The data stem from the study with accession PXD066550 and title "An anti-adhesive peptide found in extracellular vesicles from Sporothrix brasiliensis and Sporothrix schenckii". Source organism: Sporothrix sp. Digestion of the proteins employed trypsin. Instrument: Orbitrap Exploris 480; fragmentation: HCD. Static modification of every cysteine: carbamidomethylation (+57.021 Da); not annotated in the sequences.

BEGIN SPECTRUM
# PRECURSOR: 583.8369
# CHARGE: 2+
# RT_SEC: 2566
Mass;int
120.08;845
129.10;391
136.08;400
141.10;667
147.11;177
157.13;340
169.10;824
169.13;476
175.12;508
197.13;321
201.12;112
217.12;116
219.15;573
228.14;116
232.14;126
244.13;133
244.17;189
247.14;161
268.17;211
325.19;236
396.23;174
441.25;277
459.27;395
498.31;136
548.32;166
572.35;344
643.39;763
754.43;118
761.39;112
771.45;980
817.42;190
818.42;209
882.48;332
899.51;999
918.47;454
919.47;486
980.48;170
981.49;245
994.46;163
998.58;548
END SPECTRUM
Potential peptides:
1) APVQQAIANVR | 0.99
Molecular formula: C50H87N17O15; Error: +2.1 ppm; Cleavages seen: 8 of 10; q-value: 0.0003
Fragment assignments:
| m/z | ion |
|---|---|
| 141.10 | a2 |
| 169.10 | b2 |
| 169.13 | internal PV-CO |
| 175.12 | y1 |
| 197.13 | internal PV |
| 228.14 | internal VQ |
| 268.17 | b3 |
| 325.19 | internal PVQ |
| 396.23 | b4 |
| 459.27 | y4 |
| 548.32 | y10++ |
| 572.35 | y5 |
| 643.39 | y6 |
| 754.43 | y7-NH3 |
| 771.45 | y7 |
| 882.48 | y8-NH3 |
| 899.51 | y8 |
| 998.58 | y9 |